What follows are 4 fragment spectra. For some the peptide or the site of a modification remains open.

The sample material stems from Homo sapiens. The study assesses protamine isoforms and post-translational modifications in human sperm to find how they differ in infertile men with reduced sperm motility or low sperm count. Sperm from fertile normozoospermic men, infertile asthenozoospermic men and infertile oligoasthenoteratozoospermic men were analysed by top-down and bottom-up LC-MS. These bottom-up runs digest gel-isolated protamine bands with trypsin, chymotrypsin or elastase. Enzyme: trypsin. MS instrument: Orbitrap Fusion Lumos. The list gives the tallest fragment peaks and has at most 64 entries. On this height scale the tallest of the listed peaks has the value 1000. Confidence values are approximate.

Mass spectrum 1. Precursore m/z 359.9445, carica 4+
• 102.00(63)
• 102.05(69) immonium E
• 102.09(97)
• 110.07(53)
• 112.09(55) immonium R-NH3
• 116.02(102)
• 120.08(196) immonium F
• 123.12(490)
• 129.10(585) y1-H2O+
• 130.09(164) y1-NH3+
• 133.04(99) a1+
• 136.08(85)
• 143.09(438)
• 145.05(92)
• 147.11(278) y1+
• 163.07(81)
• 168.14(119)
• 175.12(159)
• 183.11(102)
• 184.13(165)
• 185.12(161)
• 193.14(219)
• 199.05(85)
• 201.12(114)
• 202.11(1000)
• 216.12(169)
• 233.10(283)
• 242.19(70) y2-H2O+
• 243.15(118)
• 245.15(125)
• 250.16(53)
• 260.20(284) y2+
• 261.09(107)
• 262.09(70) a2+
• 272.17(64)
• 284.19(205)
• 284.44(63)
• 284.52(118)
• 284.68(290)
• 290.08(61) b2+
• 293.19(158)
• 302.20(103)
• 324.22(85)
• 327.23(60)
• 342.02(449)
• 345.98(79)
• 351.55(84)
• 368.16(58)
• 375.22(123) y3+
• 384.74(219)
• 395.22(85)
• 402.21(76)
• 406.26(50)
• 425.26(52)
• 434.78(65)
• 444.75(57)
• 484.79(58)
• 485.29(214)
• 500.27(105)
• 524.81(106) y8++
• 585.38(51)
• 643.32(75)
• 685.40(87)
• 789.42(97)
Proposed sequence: C[Carbamidomethyl]EVFRELKDLK
Match confidence: 0.90
Explained intensity: 22%
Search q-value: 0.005
From protein: Alpha-lactalbumin (LALBA, P00711)
Neutral mass: 1435.749 Da

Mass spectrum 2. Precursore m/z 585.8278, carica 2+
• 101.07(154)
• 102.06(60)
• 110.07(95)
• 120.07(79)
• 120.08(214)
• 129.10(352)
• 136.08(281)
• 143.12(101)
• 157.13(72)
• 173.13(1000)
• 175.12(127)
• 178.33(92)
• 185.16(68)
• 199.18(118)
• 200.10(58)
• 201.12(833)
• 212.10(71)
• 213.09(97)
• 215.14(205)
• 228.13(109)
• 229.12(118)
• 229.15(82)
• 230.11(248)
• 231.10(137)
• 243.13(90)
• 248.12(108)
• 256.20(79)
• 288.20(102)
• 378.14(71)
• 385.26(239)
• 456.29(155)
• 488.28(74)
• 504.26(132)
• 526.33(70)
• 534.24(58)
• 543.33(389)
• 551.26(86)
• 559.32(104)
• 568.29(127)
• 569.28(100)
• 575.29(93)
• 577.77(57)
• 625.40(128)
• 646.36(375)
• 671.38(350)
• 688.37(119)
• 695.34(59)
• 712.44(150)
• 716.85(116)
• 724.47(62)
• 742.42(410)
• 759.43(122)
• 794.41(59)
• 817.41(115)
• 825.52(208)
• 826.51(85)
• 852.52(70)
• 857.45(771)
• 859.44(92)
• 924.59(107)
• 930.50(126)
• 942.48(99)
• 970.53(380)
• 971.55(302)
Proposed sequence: no peptide assigned
Neutral mass: 1169.641 Da

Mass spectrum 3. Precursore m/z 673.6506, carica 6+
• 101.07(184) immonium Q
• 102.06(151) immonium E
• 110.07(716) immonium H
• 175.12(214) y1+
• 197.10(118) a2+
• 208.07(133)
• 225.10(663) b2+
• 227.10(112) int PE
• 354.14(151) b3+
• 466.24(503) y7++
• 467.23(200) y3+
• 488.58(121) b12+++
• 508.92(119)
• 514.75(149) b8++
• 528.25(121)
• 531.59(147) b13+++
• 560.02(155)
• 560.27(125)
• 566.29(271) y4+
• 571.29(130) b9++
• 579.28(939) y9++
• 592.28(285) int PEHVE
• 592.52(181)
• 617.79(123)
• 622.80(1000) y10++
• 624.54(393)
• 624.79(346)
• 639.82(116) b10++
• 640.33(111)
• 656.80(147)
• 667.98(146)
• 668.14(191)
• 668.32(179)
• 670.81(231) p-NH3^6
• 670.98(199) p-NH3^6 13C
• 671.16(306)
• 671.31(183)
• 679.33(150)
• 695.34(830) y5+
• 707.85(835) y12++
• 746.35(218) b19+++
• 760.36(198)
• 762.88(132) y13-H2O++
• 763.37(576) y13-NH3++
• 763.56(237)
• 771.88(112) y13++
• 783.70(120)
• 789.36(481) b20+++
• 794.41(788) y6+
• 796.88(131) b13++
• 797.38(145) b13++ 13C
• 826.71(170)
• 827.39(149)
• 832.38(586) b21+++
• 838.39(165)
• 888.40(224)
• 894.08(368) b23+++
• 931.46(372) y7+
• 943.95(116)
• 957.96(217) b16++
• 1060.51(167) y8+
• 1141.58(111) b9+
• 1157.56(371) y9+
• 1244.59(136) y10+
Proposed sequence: SHEVYRQQLHGQEQGHHGQEEQGLSPEHVEVYER
Match confidence: 0.99
Explained intensity: 75%
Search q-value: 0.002
From protein: Protamine-2 (PRM2, P04554)
Neutral mass: 4035.860 Da

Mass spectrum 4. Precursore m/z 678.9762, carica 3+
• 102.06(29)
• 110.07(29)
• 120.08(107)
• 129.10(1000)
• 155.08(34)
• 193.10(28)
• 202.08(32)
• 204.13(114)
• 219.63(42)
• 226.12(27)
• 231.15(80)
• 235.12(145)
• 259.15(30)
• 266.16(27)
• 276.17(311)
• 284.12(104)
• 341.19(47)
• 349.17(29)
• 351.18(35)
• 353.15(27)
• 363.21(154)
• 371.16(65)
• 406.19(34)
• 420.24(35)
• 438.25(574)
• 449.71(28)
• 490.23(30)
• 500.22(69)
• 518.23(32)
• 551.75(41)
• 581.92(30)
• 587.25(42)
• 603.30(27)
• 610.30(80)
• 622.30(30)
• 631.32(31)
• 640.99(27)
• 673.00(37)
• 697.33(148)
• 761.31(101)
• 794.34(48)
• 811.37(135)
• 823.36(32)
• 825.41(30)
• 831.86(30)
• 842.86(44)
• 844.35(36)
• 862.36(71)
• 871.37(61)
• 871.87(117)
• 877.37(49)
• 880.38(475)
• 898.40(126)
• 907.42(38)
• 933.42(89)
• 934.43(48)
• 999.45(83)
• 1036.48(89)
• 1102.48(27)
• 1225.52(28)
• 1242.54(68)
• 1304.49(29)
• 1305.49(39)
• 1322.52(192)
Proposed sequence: unidentified
Neutral mass: 2033.907 Da